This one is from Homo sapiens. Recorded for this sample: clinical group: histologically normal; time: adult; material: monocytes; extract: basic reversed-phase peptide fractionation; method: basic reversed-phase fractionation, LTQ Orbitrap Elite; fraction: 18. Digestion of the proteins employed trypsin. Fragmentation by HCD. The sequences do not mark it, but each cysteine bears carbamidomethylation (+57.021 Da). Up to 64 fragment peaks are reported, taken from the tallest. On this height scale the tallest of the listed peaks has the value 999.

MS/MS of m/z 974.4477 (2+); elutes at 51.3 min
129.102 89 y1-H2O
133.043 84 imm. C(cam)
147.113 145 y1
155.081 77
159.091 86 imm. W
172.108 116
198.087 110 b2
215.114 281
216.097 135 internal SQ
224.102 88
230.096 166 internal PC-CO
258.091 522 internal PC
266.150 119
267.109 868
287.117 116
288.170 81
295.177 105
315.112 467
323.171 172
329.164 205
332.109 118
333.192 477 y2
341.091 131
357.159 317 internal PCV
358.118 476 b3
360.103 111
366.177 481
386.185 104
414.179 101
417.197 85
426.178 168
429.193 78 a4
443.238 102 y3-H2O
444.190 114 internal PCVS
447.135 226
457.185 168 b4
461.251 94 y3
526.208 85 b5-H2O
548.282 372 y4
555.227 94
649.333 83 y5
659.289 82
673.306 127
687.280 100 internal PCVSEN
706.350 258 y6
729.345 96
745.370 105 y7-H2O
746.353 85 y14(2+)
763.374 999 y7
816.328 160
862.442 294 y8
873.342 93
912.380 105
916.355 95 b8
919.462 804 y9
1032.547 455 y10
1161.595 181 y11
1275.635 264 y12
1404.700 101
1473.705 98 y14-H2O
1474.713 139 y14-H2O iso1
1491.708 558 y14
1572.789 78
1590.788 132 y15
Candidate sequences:
1. (+43.01)-GPCVSENELGVGGTSQWK | high
Modified residues: carbamylation on the N-terminus; Precursor mass error: +0.8 ppm; Intensity explained: 62%; Protein's organism: Homo sapiens; Order not shown by the fragments: G1-P2, S5-E6